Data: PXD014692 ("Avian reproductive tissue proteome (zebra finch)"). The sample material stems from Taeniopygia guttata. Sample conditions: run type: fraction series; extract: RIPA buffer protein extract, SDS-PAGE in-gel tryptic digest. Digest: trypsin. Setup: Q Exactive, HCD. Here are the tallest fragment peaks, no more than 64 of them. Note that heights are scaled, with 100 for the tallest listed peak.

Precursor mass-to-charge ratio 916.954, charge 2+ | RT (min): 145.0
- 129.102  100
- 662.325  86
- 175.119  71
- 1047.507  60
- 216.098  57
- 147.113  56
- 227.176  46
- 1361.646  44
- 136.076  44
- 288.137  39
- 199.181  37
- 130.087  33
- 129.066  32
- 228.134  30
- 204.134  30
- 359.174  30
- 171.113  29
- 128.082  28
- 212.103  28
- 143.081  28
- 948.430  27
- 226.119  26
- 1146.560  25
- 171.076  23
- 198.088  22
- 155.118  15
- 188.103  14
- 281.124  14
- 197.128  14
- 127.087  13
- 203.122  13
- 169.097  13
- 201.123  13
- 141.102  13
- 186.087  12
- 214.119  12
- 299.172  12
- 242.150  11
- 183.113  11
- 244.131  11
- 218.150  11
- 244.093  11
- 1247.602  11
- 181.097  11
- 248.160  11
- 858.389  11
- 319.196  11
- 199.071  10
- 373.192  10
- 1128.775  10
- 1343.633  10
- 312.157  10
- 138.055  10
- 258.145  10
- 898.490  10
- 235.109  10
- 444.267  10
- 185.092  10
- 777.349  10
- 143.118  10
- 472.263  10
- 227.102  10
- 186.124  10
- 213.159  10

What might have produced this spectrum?
VMGAINTVVENLNDSEK - very strong

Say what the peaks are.
129.10: y1-H2O, 130.09: y1-NH3, 147.11: y1, 203.12: a2, 242.15: internal GAI, 258.15: y2-H2O, 288.14: b3, 299.17: internal AIN, 359.17: b4, 373.19: internal MGAI, 472.26: b5, 948.43: y8, 1047.51: y9, 1146.56: y10, 1247.60: y11, 1343.63: y12-H2O, 1361.65: y12

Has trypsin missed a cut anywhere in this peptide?
The peptide contains none.

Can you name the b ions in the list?
b3, b4 and b5.

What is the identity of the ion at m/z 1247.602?
mz=1247.602; ion=y11; description=the last 11 residues (TVVENLNDSEK), charge 1+